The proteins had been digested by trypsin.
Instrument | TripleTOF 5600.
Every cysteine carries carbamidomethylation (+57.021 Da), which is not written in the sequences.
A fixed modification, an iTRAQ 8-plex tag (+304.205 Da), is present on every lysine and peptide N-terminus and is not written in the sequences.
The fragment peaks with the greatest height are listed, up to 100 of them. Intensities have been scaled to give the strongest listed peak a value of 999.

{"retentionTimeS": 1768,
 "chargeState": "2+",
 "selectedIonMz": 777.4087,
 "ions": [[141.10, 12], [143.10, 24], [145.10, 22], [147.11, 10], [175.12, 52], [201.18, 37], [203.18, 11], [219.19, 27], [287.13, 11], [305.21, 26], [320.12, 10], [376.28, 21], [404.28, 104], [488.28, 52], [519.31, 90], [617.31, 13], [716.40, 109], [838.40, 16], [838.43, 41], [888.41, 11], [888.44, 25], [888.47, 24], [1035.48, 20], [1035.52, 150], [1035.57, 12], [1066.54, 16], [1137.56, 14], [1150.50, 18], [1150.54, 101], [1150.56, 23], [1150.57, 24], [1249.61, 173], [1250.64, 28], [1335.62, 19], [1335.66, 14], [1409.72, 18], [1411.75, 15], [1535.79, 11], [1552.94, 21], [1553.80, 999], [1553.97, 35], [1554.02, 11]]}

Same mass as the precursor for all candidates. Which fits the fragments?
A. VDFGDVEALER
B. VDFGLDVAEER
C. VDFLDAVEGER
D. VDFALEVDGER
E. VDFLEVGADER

VDFGDVEALER, listed as A. b and y ions matched: 13 for A, 7 for B, 7 for C, 7 for D and 7 for E.

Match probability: 0.99
Labelled peaks: p = 1553.80; y9 = 1035.52; y6 = 716.40; b1 = 404.28; y10 = 1150.54; b2 = 519.31; y4 = 488.28; y1 = 175.12; b5 = 838.43; b9 = 1250.64; y8 = 888.44; a1 = 376.28; b7 = 1066.54; b8 = 1137.56; y5 = 617.31; y2-NH3 = 287.13; int DFG = 320.12